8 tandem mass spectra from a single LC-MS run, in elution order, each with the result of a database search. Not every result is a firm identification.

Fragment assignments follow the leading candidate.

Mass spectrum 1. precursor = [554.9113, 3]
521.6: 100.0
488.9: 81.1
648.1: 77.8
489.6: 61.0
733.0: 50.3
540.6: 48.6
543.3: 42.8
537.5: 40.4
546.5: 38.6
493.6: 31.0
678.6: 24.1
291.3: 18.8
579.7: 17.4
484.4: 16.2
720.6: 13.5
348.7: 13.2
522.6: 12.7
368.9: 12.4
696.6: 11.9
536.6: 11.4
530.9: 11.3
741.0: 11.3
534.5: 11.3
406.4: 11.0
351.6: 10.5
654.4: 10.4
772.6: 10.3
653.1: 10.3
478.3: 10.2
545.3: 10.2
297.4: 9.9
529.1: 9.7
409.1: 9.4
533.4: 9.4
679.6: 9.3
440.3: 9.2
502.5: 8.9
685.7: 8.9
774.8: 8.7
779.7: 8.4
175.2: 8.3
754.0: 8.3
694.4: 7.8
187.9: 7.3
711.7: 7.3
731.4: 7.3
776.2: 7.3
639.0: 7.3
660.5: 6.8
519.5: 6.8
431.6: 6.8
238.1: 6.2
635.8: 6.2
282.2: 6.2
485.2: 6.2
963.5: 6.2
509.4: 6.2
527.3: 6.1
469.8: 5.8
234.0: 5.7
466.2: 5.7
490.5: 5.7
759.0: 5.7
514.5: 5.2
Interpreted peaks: y1 175.2, y3++ 234.0, y6++ 406.4, b9++ or y7-H2O++ 484.4, y7++ 493.6, y13+++ 521.6, y9++ 579.7, y10-H2O++ 639.0, y10++ 648.1, b12-H2O++ 654.4, b7-H2O 660.5, b7 678.6, b7 13C 679.6, y5 696.6, y12++ 733.0
Leading candidate: TPGLHGDC[+71.0371]DDDKYR
Assignment confidence: probable, 90%
Protein's organism: Homo sapiens | Observed mass: 1661.712 Da

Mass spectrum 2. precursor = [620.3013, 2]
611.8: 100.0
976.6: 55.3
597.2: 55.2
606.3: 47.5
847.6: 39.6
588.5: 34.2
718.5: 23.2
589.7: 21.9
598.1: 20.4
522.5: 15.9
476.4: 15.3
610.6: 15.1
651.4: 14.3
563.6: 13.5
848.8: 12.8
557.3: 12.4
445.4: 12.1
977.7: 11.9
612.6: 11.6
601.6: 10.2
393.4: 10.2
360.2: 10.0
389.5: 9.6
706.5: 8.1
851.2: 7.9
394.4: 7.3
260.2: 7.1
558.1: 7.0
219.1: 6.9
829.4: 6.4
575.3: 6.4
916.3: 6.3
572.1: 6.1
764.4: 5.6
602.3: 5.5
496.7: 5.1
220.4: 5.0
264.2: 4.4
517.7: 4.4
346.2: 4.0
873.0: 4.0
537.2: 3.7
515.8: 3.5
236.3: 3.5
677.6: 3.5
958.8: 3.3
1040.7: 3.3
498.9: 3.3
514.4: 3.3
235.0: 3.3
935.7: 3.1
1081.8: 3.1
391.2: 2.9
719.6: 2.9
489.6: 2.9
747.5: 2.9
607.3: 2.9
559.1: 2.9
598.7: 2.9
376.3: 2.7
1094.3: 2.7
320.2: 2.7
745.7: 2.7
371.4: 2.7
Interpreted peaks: y3 393.4, b4 476.4, y4 522.5, y5 651.4, b6 718.5, b6 13C 719.6, y6-NH3 747.5, b7-H2O 829.4, b7 847.6, b7 13C 848.8
Leading candidate: TC[+71.0371]EALEEVFK
Assignment confidence: favoured, 80%
Competing matches: another sequence or form - outside chance, 20%
Observed mass: 1238.588 Da

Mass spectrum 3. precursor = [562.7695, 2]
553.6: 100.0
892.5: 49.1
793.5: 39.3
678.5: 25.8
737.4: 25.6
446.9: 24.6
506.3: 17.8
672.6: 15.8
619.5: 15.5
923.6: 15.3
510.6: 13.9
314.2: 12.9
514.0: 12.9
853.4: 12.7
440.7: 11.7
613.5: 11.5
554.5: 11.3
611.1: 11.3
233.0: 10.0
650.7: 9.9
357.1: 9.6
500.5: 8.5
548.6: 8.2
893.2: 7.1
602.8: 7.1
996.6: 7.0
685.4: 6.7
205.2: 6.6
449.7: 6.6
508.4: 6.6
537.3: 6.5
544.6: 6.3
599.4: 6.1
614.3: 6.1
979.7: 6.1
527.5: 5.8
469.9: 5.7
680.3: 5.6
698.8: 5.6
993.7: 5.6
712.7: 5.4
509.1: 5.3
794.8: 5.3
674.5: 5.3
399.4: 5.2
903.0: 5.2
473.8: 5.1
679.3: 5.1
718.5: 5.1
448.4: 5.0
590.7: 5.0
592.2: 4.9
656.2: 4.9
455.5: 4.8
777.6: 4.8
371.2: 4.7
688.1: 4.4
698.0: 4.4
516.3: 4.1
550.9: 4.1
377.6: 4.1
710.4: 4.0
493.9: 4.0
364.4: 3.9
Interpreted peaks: a2 205.2, b2 233.0, b3-H2O 314.2, y7++ 446.9, y4 or b4 506.3, precursor-H2O++ 553.6, y5 or b5 619.5, y6 793.5, y7 892.5, y8 993.7
Leading candidate: MTVC[+71.0371]LETEK
Assignment confidence: probable, 90%
Protein's organism: Homo sapiens | Observed mass: 1123.524 Da

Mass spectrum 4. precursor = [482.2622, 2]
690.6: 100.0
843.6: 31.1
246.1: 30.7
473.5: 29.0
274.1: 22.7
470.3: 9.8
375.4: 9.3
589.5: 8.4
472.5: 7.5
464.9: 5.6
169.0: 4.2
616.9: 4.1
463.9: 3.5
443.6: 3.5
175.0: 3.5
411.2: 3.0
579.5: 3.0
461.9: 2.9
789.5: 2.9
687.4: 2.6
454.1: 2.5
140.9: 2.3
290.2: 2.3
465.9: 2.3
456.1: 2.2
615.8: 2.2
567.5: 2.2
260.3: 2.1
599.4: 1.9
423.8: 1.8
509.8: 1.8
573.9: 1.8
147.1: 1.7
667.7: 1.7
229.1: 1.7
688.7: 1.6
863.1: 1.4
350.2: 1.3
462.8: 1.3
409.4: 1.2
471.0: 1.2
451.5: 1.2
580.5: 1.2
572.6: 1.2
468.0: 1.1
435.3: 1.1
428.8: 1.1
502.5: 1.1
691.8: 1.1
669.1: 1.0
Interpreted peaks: a2 246.1, y2 260.3, b2 274.1, b3 375.4, precursor-H2O++ 473.5, y5 589.5, y6 690.6
Leading candidate: C[+71.0371]VTSELLK
Assignment confidence: probable, 90%
Protein's organism: Homo sapiens | Observed mass: 962.510 Da

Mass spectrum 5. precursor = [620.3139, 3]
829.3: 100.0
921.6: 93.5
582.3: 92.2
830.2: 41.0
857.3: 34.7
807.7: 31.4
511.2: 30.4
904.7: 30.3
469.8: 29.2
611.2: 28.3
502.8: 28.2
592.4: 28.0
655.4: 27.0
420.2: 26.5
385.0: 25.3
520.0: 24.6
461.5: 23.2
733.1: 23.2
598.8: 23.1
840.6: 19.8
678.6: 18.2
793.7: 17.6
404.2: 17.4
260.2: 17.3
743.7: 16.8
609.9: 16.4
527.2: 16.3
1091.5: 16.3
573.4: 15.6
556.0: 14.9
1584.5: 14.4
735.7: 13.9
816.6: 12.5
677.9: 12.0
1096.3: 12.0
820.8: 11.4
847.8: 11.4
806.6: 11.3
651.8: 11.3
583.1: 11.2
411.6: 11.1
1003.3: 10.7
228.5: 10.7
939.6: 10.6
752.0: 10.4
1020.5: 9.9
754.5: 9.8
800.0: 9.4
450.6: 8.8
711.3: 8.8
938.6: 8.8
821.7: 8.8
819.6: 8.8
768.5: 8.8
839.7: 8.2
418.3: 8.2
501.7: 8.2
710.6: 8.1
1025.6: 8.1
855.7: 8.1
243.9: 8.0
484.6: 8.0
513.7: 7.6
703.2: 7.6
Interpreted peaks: y2 260.2, b7++ 385.0, b8-H2O++ 411.6, b9++ 469.8, y8++ 511.2, a5 513.7, b10++ 527.2, y15+++ 582.3, b6 655.4, y5 678.6, y12++ 703.2, y13++ 752.0, b7 768.5, y6 807.7, b8 839.7, b15++ 857.3, y7 921.6, b9 938.6, y8 1020.5, y9 1091.5
Leading candidate: DLKPSNLAVNEDC[+71.0371]ELK
Assignment confidence: probable, 90%
Protein's organism: Homo sapiens | Observed mass: 1857.920 Da

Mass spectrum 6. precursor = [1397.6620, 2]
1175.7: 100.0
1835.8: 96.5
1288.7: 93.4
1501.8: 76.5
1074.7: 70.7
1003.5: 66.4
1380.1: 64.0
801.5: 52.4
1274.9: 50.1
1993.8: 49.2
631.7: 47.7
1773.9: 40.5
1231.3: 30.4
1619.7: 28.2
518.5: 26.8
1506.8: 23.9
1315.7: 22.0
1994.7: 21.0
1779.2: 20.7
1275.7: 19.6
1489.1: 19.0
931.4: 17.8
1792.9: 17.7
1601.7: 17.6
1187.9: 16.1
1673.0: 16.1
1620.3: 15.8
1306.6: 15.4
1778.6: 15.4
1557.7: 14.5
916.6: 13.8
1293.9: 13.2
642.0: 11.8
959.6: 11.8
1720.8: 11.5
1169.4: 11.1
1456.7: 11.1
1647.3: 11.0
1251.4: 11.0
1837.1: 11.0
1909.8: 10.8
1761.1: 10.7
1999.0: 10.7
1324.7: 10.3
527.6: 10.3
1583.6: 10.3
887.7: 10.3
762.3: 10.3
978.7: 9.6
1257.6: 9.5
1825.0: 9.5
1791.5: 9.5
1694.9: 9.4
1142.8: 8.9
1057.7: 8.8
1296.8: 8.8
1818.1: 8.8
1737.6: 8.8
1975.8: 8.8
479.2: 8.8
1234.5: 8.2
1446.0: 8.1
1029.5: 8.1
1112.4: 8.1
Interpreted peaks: y7 or b8 801.5, b11-H2O 1175.7, y11 1187.9, b12-H2O 1288.7, b12 1306.6, b16 1694.9, y18 or b19 1993.8
Leading candidate: TGPLGC[+71.0371]SNYDNLDSVSSVLVQSPENK
Assignment confidence: uncertain, 60%
Competing matches: another sequence or form - uncertain, 40%
Observed mass: 2793.309 Da

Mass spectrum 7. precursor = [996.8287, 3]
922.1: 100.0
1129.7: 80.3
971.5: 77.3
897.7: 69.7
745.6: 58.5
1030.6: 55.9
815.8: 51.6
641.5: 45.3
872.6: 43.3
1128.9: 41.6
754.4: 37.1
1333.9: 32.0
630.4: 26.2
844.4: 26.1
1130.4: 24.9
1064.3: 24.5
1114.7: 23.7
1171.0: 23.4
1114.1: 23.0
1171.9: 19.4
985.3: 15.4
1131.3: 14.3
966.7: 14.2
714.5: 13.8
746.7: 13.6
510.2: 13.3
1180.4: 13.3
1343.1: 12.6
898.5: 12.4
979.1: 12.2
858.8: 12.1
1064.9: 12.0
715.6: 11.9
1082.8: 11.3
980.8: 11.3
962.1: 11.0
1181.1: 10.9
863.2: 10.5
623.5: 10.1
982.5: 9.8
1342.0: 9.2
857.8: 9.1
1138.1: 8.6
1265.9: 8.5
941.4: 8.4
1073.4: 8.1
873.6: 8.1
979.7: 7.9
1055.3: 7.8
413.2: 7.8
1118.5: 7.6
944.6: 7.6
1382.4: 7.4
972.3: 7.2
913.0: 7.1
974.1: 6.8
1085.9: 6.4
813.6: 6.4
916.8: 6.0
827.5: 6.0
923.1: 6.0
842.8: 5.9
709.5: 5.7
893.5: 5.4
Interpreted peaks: y6 630.4, y7 745.6, y7 13C 746.7, y8-NH3 827.5, y8 844.4, y16-H2O++ 913.0, b8-H2O 944.6, y9 1030.6, b18-H2O++ 1064.3, b18++ 1073.4, a10 1118.5, y10 1129.7, b20++ 1180.4, b23-H2O++ 1333.9, b23++ 1343.1, y24++ 1382.4
Leading candidate: QPC[+71.0371]PSQYSAIKEEDLVVWVDPLDGTK
Assignment confidence: probable, 90%
Protein's organism: Homo sapiens | Observed mass: 2987.464 Da

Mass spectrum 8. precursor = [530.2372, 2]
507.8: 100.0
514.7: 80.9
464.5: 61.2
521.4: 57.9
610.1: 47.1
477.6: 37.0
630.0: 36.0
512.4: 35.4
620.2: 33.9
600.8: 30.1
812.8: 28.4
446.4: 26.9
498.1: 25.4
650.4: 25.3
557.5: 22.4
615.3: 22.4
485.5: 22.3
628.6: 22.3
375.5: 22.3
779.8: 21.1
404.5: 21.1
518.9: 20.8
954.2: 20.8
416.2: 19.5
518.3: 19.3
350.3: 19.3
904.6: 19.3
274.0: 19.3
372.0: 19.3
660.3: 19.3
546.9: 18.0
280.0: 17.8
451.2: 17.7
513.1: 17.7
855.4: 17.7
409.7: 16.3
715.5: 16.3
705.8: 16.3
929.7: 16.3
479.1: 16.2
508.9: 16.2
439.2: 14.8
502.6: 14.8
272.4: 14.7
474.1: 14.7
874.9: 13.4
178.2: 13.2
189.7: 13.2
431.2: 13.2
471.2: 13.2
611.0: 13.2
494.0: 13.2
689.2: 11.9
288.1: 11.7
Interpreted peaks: y2 272.4, b4 375.5, y4 416.2, precursor-H2O++ 521.4, y6 628.6
Leading candidate: GSETGDPGSPR
Assignment confidence: probable, 90%
Mass error: -2.8 ppm | Backbone bonds with an ion: 4 of 10 | Protein's organism: Homo sapiens | Observed mass: 1058.460 Da

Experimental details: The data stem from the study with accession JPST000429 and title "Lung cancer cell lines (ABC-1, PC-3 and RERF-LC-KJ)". Taxonomy: Homo sapiens. Conditions of this sample: strain: PC-3; material: cells; health: lung adenocarcinoma. Peptides were generated by digestion with trypsin. The mass spectrometer used was LTQ Orbitrap, with CID as the fragmentation method. Fragments were measured at unit resolution, so match them within 0.5 m/z.